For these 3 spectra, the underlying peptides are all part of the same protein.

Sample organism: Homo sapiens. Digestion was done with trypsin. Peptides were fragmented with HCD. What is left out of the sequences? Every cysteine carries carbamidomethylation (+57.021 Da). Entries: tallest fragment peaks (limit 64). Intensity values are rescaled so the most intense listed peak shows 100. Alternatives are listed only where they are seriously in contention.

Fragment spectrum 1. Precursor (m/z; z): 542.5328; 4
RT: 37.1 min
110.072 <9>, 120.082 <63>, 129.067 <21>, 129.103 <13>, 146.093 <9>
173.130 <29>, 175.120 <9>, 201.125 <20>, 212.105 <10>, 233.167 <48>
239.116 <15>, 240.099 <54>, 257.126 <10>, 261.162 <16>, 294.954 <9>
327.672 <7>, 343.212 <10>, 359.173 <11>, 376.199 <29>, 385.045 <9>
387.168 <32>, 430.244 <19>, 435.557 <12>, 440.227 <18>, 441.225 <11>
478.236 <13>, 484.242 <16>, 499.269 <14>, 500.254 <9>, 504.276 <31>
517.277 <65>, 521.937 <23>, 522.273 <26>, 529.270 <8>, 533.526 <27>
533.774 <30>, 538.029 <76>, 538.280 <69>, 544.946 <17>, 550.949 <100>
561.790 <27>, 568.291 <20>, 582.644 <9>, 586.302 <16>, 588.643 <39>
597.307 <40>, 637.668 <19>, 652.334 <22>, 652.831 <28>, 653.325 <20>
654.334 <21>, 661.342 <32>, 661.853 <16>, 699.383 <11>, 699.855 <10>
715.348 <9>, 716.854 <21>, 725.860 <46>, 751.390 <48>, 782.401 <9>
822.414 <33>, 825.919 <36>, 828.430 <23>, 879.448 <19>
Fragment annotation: y1 +R (175.12) | y3 +PA (343.21) | y4 +S (430.24) | y6 +HS (654.33) | y6 2+ (327.67) | y7 +P (751.39) | y7 2+ (376.20) | y9 +GA (879.45) | y9 2+ (440.23) | y10 2+ +K (504.28) | y11 2+ +N[Deamidated] (561.79) | y12 2+ +A (597.31) | y13 2+ +Q (661.34) | y13 3+ (441.23) | y14 2+ +E (725.86) | y14 3+ (484.24) | y15 2+ +L (782.40) | y15 3+ (521.94) | y17 3+ +LS (588.64) | y18 3+ +F (637.67) | b2 +QQ (257.13) | b4 +FL (517.28) | b15 2+ (825.92) | b15 3+ (550.95) | y13-H2O 2+ (652.33) | y13-NH3 2+ (652.83) | y14-H2O 2+ (716.85) | b2-H2O (239.12) | b2-NH3 (240.10) | b3-NH3 (387.17) | b4-H2O (499.27) | b4-NH3 (500.25) | b5-H2O (586.30) | b6-H2O (699.38) | b7-H2O (828.43) | b13-H2O 2+ (699.86) | precursor-H2O 4+ (538.03) | precursor-NH3 4+ (538.28) | internal GA (129.07) | internal LS-CO (173.13) | internal LS (201.13) | internal FL-CO (233.17) | internal FL (261.16) | imm H (110.07) | imm F (120.08) | y15 3+ 13C (522.27)
First choice: QQFLSLEQAN[Deamidated]KGAPHSSPAR (0.99)

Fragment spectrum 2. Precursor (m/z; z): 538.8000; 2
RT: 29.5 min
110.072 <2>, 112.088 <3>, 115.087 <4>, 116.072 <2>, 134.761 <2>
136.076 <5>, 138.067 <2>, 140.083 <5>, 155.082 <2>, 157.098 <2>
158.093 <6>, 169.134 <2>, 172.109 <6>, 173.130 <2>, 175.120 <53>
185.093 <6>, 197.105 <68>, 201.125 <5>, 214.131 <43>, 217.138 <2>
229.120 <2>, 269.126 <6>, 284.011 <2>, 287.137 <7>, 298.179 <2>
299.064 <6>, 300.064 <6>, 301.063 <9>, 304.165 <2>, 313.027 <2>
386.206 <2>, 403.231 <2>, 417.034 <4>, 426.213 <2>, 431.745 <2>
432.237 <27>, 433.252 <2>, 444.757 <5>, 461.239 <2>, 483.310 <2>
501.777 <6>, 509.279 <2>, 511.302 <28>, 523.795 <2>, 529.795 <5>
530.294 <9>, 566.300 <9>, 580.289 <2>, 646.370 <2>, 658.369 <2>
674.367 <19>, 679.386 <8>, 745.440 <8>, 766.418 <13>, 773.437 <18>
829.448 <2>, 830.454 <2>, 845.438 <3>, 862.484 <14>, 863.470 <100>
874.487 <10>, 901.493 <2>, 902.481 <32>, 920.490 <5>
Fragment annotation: y1 +R (175.12) | y2 +Q[Deamidated] (304.17) | y3 +V (403.23) | y4 +Y (566.30) | y5 +L (679.39) | y6 +S (766.42) | y7 +P (863.47) | y7 2+ (432.24) | b2 +GR (214.13) | b5 +PSL (511.30) | b6 +Y (674.37) | b7 +V (773.44) | b8 +Q[Deamidated] (902.48) | y1-NH3 (158.09) | y2-NH3 (287.14) | y3-NH3 (386.21) | y8-NH3 2+ (501.78) | b2-NH3 (197.11) | a5 (483.31) | a6 (646.37) | a7 (745.44) | a8 (874.49) | precursor-H2O 2+ (529.80) | internal PS-CO (157.10) | internal SL-CO (173.13) | internal PS (185.09) | internal SL (201.13) | internal VQ[Deamidated] (229.12) | internal PSL (298.18) | imm R-NH3 (112.09) | imm Y (136.08)
First choice: GRPSLYVQ[Deamidated]R (0.99)

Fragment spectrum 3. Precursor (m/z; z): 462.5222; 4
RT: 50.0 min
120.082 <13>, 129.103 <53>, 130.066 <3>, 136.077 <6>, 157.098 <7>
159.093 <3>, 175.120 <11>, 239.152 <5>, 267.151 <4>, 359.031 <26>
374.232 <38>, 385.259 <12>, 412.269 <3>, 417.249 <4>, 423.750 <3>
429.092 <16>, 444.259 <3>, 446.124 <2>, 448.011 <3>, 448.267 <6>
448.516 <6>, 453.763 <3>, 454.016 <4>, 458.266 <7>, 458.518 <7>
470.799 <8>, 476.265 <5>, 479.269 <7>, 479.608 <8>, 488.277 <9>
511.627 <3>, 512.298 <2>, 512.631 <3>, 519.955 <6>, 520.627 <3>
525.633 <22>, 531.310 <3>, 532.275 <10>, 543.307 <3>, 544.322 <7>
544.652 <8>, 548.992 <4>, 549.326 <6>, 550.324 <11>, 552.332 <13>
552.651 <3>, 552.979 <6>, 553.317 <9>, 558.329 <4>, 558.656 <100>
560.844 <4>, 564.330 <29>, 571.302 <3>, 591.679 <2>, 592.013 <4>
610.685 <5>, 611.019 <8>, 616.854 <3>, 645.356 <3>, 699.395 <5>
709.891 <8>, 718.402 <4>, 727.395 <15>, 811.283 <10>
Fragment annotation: y1 +R (175.12) | y3 +PL (385.26) | y8 2+ (560.84) | y8 3+ (374.23) | y9 3+ +E (417.25) | y10 2+ +W (718.40) | y10 3+ (479.27) | y11 3+ +R (531.31) | y12 3+ +V (564.33) | y13 4+ +V (448.27) | b2 +GV (157.10) | b4 +VR (412.27) | b6 +WE (727.40) | b11 3+ (488.28) | b12 3+ +P (520.63) | b13 3+ +L (558.33) | y7-NH3 2+ (470.80) | y8-NH3 2+ (552.33) | y9-NH3 2+ (616.85) | y10-NH3 2+ (709.89) | a2 (129.10) | a6 (699.40) | precursor-NH3 4+ (458.27) | internal VRWE (571.30) | imm F (120.08) | imm Y (136.08) | imm W (159.09) | y13 4+ 13C (448.52) | precursor-NH3 4+ 13C (458.52) | y10 3+ 13C (479.61)
First choice: GVVRWEYFRLRPLR (0.99)

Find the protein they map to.
Mitotic interactor and substrate of PLK1 (MISP, Q8IVT2).

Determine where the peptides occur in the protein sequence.
QQFLSLEQANKGAPHSSPAR (198-217), GRPSLYVQR (345-353), GVVRWEYFRLRPLR (497-510).

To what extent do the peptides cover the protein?
In residues: 43 of 679, or 6%.